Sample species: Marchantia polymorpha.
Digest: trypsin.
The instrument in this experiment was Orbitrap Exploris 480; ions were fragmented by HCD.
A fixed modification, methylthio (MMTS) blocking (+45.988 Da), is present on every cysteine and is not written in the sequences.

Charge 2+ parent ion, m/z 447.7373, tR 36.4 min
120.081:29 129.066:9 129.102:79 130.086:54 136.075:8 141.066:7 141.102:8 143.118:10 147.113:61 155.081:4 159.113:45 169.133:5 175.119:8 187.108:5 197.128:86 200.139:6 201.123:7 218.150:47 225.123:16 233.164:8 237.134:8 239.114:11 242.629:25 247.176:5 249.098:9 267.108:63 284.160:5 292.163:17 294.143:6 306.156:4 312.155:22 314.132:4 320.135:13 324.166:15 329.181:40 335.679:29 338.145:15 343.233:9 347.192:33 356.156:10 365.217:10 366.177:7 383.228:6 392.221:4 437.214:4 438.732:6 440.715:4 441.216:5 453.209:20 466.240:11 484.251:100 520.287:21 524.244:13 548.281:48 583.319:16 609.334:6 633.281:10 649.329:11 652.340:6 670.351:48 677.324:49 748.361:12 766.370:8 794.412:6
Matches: {"(pyro)-QLSVHEAK": "99%"}
Modified residues: cyclisation to pyroglutamate on the N-terminus
Theoretical neutral mass: 893.4607 Da
Matched intensity: 85%
Backbone bonds with an ion: 7 of 7
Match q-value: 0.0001
Precursor neutral mass: 893.460 Da
Annotated peaks: 129.102 y1-H2O+; 130.086 y1-NH3+; 147.113 y1+; 159.113 internal SV-CO; 187.108 internal SV; 197.128 a2+; 200.139 y2-H2O+; 201.123 y2-NH3+; 218.150 y2+; 225.123 b2+; 237.134 internal VH; 239.114 internal HE-CO; 242.629 y4++; 249.098 internal HE-H2O; 267.108 internal HE; 284.160 a3+; 292.163 y5++; 294.143 b3-H2O+; 306.156 internal SVH-H2O; 312.155 b3+; 320.135 internal HEA-H2O; 324.166 internal SVH; 329.181 y3-H2O+; 335.679 y6++; 338.145 internal HEA; 347.192 y3+; 366.177 internal VHE; 392.221 y7++; 437.214 internal VHEA; 438.732 p-H2O++; 453.209 internal SVHE; 466.240 y4-H2O+; 484.251 y4+; 520.287 a5+; 548.281 b5+; 583.319 y5+; 649.329 a6+; 652.340 y6-H2O+; 670.351 y6+; 677.324 b6+; 748.361 b7+